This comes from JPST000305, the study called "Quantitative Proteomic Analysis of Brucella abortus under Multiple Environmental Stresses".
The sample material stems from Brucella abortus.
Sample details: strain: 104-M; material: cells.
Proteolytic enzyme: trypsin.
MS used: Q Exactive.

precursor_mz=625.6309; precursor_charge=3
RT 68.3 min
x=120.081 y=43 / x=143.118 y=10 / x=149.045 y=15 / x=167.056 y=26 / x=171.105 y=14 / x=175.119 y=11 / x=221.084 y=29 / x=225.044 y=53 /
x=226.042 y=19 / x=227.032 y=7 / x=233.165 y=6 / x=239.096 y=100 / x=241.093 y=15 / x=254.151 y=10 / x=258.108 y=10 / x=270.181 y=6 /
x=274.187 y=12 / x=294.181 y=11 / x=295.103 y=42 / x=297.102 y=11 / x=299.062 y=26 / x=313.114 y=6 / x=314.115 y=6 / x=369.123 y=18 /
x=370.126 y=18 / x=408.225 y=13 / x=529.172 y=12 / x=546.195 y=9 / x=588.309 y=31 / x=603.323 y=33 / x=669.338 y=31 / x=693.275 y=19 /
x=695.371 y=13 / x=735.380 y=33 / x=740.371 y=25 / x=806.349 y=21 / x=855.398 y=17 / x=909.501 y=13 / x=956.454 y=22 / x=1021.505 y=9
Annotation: y2 (294.181); y3 (408.225); y6 (669.338); y7 (740.371); y8 (855.398); y9 (956.454); b5 (546.195); b6 (693.275); b7 (806.349); b5-NH3 (529.172); internal GEA (258.108); immonium F (120.081)
Top hit: QC[Carbamidomethyl]GEAFLLTDAGGFNFK
How sure: firm, 99%
Mods: carbamidomethylation on C2
Theoretical neutral mass: 1873.8669 Da
Error: +2.1 ppm
Bonds covered: 9 of 16
Source protein: Glycine--tRNA ligase alpha subunit (glyQ, Q57EW2)
Location: 288-304
Taxon: Brucella abortus